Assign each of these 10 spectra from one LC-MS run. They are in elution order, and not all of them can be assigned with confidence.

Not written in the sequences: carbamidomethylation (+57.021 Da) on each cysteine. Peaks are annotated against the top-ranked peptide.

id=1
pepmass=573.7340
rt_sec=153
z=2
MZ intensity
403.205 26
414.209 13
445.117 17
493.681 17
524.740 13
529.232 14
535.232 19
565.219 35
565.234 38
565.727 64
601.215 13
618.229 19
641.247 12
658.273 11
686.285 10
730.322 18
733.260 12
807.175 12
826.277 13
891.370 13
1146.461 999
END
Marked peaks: 618.229 [y4], 733.260 [y5 +D], 414.209 [b3 +REQ], 529.232 [b4 +D], 658.273 [b5 +E], 641.247 [b5-NH3], 524.740 [precursor-H3PO4++], 565.219 [precursor-NH3++], 1146.461 [precursor]
Candidates, best first:
  REQDEAY(+79.97)R (highly likely, 90%)
Modifications: phosphorylation on Y7 | Chemical formula: C43H68N15O20P | Monoisotopic mass: 1145.4503 Da | Precursor error: +2.8 ppm

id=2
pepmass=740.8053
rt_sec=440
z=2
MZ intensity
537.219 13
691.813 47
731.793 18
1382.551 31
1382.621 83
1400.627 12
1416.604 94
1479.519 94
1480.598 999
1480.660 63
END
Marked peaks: 691.813 [precursor-H3PO4++], 731.793 [precursor-H2O++], 1480.598 [precursor]
Candidates, best first:
  SRS(+79.97)ESETSTM(+15.99)AAK (less likely, 10%)
  S(+79.97)RSESETSTM(+15.99)AAK (less likely, 10%)
  SRSES(+79.97)ETSTM(+15.99)AAK (less likely, 10%)
  SRSESETS(+79.97)TM(+15.99)AAK (less likely, 10%)

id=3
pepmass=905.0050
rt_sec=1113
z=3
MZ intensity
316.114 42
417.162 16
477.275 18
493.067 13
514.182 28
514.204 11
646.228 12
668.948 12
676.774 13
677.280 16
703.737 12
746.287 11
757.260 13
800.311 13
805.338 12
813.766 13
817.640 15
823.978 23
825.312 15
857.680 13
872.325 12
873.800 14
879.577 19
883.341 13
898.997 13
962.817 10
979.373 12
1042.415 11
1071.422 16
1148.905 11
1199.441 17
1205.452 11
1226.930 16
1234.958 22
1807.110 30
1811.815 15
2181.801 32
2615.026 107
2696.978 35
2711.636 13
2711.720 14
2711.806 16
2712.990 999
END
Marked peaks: 757.260 [y5], 2181.801 [y19], 1199.441 [y21++ +TD], 1234.958 [y22++ +A], 316.114 [b3 +DEA], 417.162 [b4 +T], 646.228 [b7 +DGG], 514.182 [b5-H2O], 1042.415 [b11-H2O], 898.997 [precursor-H2O+++], 2712.990 [precursor]
Candidates, best first:
  DEATDGGGDNKEGEDSS(+79.97)VIHY(+79.97)DDK (about even, 40%)
  DEATDGGGDNKEGEDS(+79.97)SVIHY(+79.97)DDK (about even, 40%)
  DEATDGGGDNKEGEDS(+79.97)S(+79.97)VIHYDDK (less likely, 10%)

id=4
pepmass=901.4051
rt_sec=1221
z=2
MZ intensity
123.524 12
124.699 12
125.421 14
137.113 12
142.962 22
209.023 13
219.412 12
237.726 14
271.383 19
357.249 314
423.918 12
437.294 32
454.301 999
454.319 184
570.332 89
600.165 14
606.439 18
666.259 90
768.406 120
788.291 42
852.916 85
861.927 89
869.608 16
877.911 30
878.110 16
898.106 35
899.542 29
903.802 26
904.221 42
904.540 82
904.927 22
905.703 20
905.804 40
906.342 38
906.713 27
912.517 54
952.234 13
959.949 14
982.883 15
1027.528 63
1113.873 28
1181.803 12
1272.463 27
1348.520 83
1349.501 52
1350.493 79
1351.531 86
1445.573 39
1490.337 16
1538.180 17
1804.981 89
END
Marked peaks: 357.249 [y3 +PLK], 454.301 [y4 +P], 1348.520 [b11], 1445.573 [b12 +P]
Candidates, best first:
  SSQEEVRSY(+79.97)SDPPLK (less likely, 20%)
  S(+79.97)SQEEVRSYSDPPLK (less likely, 10%)
  SSQEEVRSYS(+79.97)DPPLK (less likely, 10%)
  SSQEEVRS(+79.97)YSDPPLK (less likely, 10%)

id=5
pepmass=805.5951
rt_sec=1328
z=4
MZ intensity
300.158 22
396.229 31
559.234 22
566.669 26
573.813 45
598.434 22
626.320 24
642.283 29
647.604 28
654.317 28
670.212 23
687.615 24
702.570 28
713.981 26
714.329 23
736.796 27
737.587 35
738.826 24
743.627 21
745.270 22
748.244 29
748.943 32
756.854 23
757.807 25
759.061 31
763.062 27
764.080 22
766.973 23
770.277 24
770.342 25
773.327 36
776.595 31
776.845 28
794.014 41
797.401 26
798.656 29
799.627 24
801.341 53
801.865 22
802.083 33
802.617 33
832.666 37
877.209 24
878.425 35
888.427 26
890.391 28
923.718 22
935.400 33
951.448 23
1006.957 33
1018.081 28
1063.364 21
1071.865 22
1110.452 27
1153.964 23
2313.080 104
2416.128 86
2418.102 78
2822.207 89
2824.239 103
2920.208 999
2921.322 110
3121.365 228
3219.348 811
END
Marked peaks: 573.813 [y10++], 1110.452 [y19++], 1153.964 [y20++ +S], 798.656 [y21+++ +S], 2920.208 [y27], 763.062 [y28++++ +E], 300.158 [b3 +VAE], 654.317 [b7], 2822.207 [y27-H3PO4], 626.320 [a7], 801.341 [precursor-NH3++++], 3219.348 [precursor]
Candidates, best first:
  VAEPGAEATSSTGEES(+79.97)GS(+79.97)EHPPAVPMHNKR (less likely, 20%)
  VAEPGAEATSST(+79.97)GEESGS(+79.97)EHPPAVPMHNKR (less likely, 10%)
  VAEPGAEATSST(+79.97)GEES(+79.97)GSEHPPAVPMHNKR (less likely, 10%)
  VAEPGAEATSS(+79.97)T(+79.97)GEESGSEHPPAVPMHNKR (less likely, 5%)

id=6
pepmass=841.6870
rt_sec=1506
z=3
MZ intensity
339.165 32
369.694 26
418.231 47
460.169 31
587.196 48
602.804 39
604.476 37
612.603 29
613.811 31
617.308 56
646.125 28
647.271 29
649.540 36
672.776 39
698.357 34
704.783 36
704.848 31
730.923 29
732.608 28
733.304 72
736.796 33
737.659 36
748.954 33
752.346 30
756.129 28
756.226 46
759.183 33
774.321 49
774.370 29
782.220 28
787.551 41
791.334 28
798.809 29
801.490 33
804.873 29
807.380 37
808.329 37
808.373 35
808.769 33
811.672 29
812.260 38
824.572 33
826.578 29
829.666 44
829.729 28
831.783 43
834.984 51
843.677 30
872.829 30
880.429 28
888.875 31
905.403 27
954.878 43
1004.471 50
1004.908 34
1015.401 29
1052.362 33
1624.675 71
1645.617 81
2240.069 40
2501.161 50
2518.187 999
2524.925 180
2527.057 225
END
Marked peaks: 791.334 [y14++], 1645.617 [b13], 872.829 [b14++ +V]
Candidates, best first:
  TREEECHFY(+79.97)AGGQVYPGEASR (about even, 55%)
  LCTPGRCCVSTGLTDLDYSCST (less likely, 10%)

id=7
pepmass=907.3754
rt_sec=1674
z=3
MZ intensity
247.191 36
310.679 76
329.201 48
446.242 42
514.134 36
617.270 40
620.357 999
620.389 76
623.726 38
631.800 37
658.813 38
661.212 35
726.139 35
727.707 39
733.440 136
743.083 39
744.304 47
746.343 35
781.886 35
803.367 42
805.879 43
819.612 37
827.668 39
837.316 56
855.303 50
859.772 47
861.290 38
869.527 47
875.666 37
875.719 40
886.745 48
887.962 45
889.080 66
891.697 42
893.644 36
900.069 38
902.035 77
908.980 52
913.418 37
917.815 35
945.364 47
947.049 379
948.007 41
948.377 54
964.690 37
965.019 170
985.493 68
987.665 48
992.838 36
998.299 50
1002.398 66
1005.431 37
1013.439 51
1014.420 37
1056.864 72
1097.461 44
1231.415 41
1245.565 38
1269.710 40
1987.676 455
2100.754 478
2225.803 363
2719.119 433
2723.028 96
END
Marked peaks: 620.357 [y6], 310.679 [y6++], 733.440 [y7 +I], 746.343 [y14++], 803.367 [y15++ +N], 617.270 [b6], 1987.676 [b18], 2100.754 [b19 +I], 945.364 [b18-H3PO4++], 446.242 [int(PPPPG)]
Candidates, best first:
  HAASYSS(+79.97)DSENQGSYS(+79.97)GVIPPPPGR (less likely, 15%)
  HAASYSSDSENQGSY(+79.97)S(+79.97)GVIPPPPGR (less likely, 10%)
  HAASYSSDS(+79.97)ENQGSYS(+79.97)GVIPPPPGR (less likely, 10%)
  HAASYSS(+79.97)DSENQGS(+79.97)YSGVIPPPPGR (less likely, 5%)

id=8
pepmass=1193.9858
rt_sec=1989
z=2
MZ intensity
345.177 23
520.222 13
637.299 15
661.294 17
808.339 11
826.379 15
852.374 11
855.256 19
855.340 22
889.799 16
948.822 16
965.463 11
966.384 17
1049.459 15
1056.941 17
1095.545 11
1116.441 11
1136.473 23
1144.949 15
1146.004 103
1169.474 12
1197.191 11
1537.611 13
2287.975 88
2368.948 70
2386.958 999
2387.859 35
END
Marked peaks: 852.374 [y7], 965.463 [y8 +I], 345.177 [y3-H2O], 808.339 [b9-H2O], 2386.958 [precursor]
Candidates, best first:
  SSTSGATSFGS(+79.97)NEEISECLSEK (less likely, 15%)
  SSTSGATS(+79.97)FGSNEEISECLSEK (less likely, 15%)
  S(+79.97)STSGATSFGSNEEISECLSEK (less likely, 5%)
  SS(+79.97)TSGATSFGSNEEISECLSEK (less likely, 5%)

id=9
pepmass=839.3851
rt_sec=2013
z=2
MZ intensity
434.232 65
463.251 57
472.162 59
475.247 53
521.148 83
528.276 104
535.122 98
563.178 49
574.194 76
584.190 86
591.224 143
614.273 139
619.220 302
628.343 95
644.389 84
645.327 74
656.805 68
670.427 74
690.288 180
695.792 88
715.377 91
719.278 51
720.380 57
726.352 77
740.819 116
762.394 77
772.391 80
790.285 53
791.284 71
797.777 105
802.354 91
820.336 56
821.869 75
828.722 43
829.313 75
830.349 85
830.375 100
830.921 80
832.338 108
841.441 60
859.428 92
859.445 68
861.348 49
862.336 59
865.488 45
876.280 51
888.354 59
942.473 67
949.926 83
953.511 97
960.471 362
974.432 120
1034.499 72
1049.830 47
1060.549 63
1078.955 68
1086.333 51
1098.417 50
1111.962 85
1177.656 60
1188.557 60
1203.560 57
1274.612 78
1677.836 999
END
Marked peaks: 628.343 [y6], 715.377 [y7 +S], 772.391 [y8 +G], 859.428 [y9 +S], 960.471 [y10 +T], 619.220 [b4], 942.473 [y10-H2O], 888.354 [b7-H2O], 591.224 [a4], 830.375 [precursor-H2O++]
Candidates, best first:
  Y(+79.97)EFVVTSGSPVAADR (highly likely, 90%)
Modifications: phosphorylation on Y1 | Chemical formula: C71H109N18O27P | Monoisotopic mass: 1676.7447 Da | Precursor error: +6.5 ppm

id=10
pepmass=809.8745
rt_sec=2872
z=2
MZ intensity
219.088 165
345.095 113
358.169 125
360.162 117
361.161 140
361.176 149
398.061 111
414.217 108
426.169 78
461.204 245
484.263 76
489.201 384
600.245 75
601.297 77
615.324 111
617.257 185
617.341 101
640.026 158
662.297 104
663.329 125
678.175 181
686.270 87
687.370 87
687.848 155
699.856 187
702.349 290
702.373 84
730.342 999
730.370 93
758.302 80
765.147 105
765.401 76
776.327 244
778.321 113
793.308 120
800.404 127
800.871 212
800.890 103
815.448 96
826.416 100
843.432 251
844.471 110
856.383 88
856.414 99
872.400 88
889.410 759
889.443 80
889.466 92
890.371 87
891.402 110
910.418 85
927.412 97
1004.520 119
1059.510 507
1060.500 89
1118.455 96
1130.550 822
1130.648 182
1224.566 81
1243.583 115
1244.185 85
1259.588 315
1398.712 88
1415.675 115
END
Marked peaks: 776.327 [y6], 889.410 [y7 +L], 1130.550 [y10 +AGI], 1259.588 [y11 +E], 360.162 [b3 +DML], 489.201 [b4 +E], 617.257 [b6 +AG], 730.342 [b7 +I], 843.432 [b8 +L], 1059.510 [b10 +DT], 758.302 [y6-H2O], 461.204 [a4], 702.349 [a7], 800.871 [precursor-H2O++]
Candidates, best first:
  DMLEAGILDTY(+79.97)LGK (highly likely, 90%)
Modifications: phosphorylation on Y11 | Chemical formula: C68H112N15O26PS | Monoisotopic mass: 1617.7361 Da | Precursor error: -1.0 ppm

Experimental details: The sample was sourced from Homo sapiens. Recorded for this sample: strain: HEK293T; material: cell lysate; extract: TiO2 phosphopeptide enrichment. Proteins were cut into peptides with trypsin.